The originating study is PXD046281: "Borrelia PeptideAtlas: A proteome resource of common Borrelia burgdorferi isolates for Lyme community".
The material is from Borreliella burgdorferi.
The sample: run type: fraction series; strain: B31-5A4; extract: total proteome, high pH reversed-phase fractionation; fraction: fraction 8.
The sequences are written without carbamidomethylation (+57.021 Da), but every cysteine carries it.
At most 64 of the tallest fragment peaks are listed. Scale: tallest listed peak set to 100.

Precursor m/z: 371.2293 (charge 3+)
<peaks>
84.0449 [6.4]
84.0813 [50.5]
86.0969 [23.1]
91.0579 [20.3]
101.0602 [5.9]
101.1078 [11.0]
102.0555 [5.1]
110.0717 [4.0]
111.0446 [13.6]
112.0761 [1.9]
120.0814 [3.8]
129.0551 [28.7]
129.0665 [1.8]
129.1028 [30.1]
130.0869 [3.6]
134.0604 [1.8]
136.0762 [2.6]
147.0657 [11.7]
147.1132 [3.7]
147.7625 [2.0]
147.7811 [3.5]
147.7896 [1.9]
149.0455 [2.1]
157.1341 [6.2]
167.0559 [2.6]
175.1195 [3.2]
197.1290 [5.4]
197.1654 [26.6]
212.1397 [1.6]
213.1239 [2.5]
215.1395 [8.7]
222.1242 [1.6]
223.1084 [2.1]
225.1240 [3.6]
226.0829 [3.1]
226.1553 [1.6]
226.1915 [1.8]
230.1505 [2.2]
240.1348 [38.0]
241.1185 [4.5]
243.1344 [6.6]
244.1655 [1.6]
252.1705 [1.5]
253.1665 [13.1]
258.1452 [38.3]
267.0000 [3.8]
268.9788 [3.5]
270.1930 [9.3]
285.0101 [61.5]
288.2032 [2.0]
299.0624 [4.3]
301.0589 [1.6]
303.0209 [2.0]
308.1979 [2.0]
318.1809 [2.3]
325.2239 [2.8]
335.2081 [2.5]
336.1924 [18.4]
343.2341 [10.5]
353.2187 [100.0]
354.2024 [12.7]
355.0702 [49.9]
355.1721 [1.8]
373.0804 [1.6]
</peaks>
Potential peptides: unassigned
Observed mass: 1110.666 Da